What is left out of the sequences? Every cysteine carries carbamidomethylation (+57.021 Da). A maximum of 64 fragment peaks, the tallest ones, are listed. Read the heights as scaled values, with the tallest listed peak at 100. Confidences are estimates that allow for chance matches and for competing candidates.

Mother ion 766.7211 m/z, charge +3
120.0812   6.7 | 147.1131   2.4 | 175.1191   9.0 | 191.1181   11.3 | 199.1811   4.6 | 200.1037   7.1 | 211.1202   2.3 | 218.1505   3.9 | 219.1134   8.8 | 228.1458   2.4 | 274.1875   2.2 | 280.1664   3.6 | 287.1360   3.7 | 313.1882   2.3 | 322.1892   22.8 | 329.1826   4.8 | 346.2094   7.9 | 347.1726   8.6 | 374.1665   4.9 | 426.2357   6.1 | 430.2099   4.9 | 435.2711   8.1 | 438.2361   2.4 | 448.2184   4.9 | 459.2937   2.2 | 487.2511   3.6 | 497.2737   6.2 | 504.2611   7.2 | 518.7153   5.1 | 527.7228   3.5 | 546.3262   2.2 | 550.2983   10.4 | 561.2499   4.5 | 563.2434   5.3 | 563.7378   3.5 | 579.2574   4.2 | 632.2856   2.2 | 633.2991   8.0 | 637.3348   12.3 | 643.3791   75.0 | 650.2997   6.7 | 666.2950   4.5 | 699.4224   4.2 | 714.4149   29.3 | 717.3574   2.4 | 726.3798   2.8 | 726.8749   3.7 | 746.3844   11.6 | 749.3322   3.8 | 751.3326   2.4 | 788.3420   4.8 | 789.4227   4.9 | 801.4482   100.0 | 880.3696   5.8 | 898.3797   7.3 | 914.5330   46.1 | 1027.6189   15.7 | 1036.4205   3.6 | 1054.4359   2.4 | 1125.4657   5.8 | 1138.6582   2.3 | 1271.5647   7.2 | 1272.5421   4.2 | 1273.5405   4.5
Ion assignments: {"147.1131": "y1", "218.1505": "y2", "346.2094": "y3", "459.2937": "y4", "546.3262": "y5", "643.3791": "y6", "322.1892": "y6++", "714.4149": "y7", "801.4482": "y8", "914.5330": "y9", "1027.6189": "y10", "219.1134": "b2", "347.1726": "b3", "448.2184": "b4", "579.2574": "b5", "650.2997": "b6", "898.3797": "b8", "329.1826": "y3-NH3", "313.1882": "y6-H2O++", "1138.6582": "y11-NH3", "430.2099": "b4-H2O", "561.2499": "b5-H2O", "632.2856": "b6-H2O", "880.3696": "b8-H2O", "1054.4359": "b10-H2O", "1125.4657": "b11-H2O", "191.1181": "a2", "200.1037": "internal AQ", "287.1360": "internal SAQ", "374.1665": "internal SSAQ", "426.2357": "internal PSLQ", "497.2737": "internal PSLQA", "120.0812": "immonium F"}
Potential peptides:
1. AFQTMATM(ox)SSAQLISAPSLQAK (confident)
Mods: oxidation on M8
Elemental formula: C98H164N26O33S2
Theoretical neutral mass: 2297.1396 Da
Mass error: +0.8 ppm
Intensity explained: 73%
From protein: Transcriptional enhancer factor TEF-4 (TEAD2, Q15562)
Location: 128-149
Protein's organism: Homo sapiens
Observed mass: 2297.141 Da
Order not shown by the fragments: A1-F2, T7-M8, S9-Q12

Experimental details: The material is from Homo sapiens. The proteins underwent trypsin digestion. Spectra were acquired by HCD fragmentation.